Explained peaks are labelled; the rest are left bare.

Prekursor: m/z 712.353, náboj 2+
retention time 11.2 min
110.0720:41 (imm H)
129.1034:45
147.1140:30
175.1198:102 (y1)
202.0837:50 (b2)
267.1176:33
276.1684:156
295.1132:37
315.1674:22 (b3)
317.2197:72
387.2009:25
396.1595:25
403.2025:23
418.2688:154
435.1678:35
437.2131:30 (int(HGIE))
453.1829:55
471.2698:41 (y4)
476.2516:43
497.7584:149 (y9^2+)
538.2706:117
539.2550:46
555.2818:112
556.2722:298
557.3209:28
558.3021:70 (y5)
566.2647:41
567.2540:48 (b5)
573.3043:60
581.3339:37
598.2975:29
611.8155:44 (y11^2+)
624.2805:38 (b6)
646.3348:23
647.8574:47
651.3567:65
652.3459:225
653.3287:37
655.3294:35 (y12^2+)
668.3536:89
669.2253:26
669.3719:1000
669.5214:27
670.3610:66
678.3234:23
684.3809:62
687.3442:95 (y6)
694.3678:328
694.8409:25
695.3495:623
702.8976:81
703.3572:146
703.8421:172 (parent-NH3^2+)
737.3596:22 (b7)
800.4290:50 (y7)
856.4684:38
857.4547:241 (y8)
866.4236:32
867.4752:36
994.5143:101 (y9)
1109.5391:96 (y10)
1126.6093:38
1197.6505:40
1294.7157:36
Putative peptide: NSIDHGIESPAQR [0.99]
Mods: none
Formula: C58H94N20O22
Observed mass: 1422.691 Da
Residues whose order the peaks leave open: P10-Q12

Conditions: Experimental condition: material: cells; genotype: wild type; treatment: electron donor: ethanol; dose: 20 mM; medium: sulfate basal medium with cobalt and vitamin B12; time: mid-exponential phase. Proteolysis was carried out with trypsin. These are HCD spectra acquired on Orbitrap Exploris 480.